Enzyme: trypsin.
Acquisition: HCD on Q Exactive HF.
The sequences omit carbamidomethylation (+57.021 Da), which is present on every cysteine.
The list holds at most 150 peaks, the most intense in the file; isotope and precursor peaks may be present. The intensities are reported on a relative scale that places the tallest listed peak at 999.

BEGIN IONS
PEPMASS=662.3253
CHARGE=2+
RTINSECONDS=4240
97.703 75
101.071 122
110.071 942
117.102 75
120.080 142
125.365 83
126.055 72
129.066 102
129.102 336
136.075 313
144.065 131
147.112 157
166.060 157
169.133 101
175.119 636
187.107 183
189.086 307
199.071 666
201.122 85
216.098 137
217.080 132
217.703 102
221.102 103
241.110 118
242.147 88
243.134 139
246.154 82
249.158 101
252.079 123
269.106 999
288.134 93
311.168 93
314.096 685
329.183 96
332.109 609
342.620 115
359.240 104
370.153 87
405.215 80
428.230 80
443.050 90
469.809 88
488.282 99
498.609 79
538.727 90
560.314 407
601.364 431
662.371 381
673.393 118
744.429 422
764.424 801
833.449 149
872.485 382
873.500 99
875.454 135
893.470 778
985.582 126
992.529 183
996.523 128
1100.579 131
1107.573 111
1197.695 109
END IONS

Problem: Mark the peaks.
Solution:
ion	m/z
y1 +R	175.119
y2 +A	246.154
y3 +I	359.240
y4 +E	488.282
y5 +L	601.364
y6 +Y	764.424
y7 +E	893.470
y8 +V	992.529
y9 +D	1107.573
b2 +DT	217.080
b3 +D	332.109
y7-H2O	875.454
b2-H2O	199.071
b3-H2O	314.096
a2	189.086
int. LE	243.134
imm. Y	136.075

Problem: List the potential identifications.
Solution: DTDVEYLEIAR
Assignment confidence: 99%
Likely co-fragmented peptide: MHTTFEHDIQALGTQVR/3 at m/z 662.00, with b2 269.106, b3 370.153, y5 560.314, y6 673.393, y9 985.582